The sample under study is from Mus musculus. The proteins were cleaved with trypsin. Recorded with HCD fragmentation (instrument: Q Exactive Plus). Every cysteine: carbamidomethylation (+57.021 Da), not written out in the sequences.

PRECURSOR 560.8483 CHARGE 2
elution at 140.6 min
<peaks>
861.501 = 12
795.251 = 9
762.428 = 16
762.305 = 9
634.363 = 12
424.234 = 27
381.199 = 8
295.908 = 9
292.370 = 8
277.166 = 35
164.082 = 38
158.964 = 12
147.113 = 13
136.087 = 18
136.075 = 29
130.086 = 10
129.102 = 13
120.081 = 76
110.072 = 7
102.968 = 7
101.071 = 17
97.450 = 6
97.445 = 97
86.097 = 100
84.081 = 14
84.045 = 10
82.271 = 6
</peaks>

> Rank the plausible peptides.
  (+26.02)-HLFPIQVIK (prob. 0.85)

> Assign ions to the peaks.
y1 147.113
b1 164.082
b2 277.166
b3 424.234
b5 634.363
b6 762.428
b7 861.501
y1-H2O 129.102
y1-NH3 130.086
a1 136.087
immonium Q-NH3 84.045
immonium K-NH3 84.081
immonium L/I 86.097
immonium Q 101.071
immonium H 110.072
immonium F 120.081

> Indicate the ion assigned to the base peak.
Peak m/z 86.097 -> immonium L/I: the immonium ion of leucine or isoleucine.

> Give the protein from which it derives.
WD repeat-containing protein 7 (Wdr7, Q920I9), residues 559 to 567.